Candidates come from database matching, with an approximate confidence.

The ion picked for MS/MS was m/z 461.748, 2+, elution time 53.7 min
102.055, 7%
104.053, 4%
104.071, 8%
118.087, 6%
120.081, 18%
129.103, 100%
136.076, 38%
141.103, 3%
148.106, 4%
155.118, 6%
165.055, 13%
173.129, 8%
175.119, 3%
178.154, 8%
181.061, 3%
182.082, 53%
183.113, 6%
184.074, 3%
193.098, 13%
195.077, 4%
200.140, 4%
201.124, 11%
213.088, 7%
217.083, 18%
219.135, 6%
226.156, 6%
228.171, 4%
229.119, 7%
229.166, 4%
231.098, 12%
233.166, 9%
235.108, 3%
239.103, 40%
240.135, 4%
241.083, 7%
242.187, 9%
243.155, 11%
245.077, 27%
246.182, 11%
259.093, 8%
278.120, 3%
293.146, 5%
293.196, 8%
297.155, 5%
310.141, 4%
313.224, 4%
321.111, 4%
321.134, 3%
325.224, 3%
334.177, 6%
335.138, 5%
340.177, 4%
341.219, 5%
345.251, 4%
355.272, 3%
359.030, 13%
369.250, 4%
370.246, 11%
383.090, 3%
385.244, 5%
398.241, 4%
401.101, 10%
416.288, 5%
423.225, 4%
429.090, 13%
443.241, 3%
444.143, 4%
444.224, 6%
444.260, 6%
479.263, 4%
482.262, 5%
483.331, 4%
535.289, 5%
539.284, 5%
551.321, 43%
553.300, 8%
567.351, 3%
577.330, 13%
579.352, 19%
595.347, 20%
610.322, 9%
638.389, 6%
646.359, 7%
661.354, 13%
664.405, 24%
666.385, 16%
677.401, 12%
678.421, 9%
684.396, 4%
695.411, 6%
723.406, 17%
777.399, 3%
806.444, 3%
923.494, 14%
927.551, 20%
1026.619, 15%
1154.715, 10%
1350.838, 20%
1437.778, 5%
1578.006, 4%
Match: DEVYAVKV
Conf.: 90%
Theoretical neutral mass: 921.4807 Da
Bonds covered: 6 of 7
Precursor neutral mass: 921.481 Da
What each peak is:
* 102.055 = imm E
* 118.087 = y1
* 136.076 = imm Y
* 217.083 = a2
* 228.171 = y2-18
* 245.077 = b2
* 246.182 = y2
* 345.251 = y3
* 416.288 = y4
* 579.352 = y5
* 678.421 = y6

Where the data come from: Derived from Homo sapiens. Sample conditions: strain: HCT116; material: colon cancer cells. Undigested sample; no protease applied. Instrument used: Orbitrap Fusion Lumos.